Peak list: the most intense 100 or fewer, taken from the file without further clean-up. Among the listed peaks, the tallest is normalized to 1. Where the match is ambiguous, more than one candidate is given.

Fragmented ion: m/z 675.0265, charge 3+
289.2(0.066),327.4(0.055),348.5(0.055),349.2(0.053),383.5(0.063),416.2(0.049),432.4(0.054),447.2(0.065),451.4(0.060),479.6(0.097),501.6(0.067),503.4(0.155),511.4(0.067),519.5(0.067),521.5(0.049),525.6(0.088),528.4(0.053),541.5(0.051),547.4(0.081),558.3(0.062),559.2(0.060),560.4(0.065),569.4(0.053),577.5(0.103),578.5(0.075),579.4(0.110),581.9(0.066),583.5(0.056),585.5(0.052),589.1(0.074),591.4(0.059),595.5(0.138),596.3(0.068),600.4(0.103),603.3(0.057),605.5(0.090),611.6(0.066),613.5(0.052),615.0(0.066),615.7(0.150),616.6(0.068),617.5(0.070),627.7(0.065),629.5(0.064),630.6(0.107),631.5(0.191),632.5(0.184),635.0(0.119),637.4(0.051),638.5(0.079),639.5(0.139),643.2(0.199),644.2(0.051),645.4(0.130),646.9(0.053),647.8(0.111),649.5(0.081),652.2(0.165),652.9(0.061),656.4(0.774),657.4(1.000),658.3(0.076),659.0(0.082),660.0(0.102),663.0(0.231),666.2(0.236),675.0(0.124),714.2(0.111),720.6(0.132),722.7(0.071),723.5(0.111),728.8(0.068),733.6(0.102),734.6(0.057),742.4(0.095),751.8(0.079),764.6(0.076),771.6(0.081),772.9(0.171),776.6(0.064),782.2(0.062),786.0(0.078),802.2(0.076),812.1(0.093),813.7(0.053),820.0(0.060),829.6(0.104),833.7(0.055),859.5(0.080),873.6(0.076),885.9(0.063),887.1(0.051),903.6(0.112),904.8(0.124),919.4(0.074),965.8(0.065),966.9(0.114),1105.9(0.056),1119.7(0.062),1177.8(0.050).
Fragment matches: 289.2 is y2, 503.4 is y4, 733.6 is y6, 903.6 is y8, 595.5 is y11²⁺, 652.2 is y12²⁺, 649.5 is b6, 720.6 is b7, 833.7 is b8, 1119.7 is b11, 645.4 is b13²⁺, 714.2 is y14-H2O²⁺, 631.5 is b6-H2O, 734.6 is y6 isotope
Proposed sequence: FSMLVAAIQSAGLTETLNR via the M+1 peak, 0.75; alternatively FSMLVAAIQ[Deamidated]SAGLTETLNR, 0.10
The 1 Da shift has two readings: isotope or deamidation.
Protein match: Transforming growth factor-beta-induced protein ig-h3 (TGFBI, Q15582)
Taxon: Homo sapiens
Neutral mass: 2022.058 Da (M+1 peak)

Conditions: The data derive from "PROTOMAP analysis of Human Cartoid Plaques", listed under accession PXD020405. The sample analysed here came from Homo sapiens. Sample conditions: material: carotid atherosclerotic plaque tissue; clinical group: carotid atherosclerosis; method: SDS-PAGE in-gel tryptic digest, label-free LC-MS/MS; fraction: gel band 9. The digestion used trypsin. Dissociation method: CID. The fragment scans are low resolution (about ±0.5 m/z).